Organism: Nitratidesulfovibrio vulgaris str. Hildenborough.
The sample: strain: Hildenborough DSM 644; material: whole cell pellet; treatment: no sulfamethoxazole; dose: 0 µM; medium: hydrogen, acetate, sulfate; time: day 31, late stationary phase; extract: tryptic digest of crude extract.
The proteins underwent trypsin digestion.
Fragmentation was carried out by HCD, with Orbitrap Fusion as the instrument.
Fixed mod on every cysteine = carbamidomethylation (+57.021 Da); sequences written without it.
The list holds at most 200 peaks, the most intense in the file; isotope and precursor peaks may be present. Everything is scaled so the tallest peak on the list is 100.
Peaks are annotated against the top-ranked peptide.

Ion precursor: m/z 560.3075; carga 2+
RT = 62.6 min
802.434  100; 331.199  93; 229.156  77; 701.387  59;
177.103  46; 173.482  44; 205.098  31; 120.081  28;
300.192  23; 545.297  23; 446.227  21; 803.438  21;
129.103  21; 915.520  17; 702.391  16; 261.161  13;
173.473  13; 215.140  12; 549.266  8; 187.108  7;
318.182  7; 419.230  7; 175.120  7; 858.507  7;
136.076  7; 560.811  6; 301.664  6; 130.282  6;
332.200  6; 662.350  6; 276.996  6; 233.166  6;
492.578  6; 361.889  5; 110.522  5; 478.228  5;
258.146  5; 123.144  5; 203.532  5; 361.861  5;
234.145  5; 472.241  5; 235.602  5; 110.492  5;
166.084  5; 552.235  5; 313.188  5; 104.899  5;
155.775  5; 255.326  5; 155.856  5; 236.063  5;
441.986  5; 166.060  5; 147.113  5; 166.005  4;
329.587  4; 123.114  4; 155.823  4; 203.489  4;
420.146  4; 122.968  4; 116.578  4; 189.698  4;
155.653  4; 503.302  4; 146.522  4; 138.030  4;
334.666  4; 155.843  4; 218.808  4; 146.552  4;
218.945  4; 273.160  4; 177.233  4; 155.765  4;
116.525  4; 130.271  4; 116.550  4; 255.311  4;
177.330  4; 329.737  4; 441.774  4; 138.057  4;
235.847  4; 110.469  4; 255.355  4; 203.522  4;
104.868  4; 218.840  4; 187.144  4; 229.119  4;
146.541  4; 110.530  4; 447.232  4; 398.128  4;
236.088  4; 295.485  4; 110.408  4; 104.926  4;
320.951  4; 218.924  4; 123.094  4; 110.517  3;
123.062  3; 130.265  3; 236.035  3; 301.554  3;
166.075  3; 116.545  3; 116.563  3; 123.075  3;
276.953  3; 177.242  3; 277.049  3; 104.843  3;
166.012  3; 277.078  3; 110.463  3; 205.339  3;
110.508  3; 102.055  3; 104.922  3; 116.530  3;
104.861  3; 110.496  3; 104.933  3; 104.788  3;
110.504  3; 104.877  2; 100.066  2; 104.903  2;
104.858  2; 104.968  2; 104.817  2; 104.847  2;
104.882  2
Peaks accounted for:
147.113	y1
234.145	y2
331.199	y3
446.227	y4
545.297	y5
701.387	y7
802.434	y8
915.520	y9
205.098	b2
318.182	b3
419.230	b4
129.103	y1-18
313.188	y3-18
177.103	a2
187.144	int. IT-28
215.140	int. IT
233.166	int. FI-28
258.146	int. TGV
261.161	int. FI
120.081	imm F
332.200	y3 M+1
447.232	y4 M+1
702.391	y7 M+1
803.438	y8 M+1
Peptide: GFITGVVDPSK
Confidence in the match: high
Lower-ranked matches: none close
Error: +2.9 ppm
Explained intensity: 48%
Protein's organism: Nitratidesulfovibrio vulgaris
Precursor neutral mass: 1118.600 Da
Order not fixed by the main ion series: G1-F2, G5-V6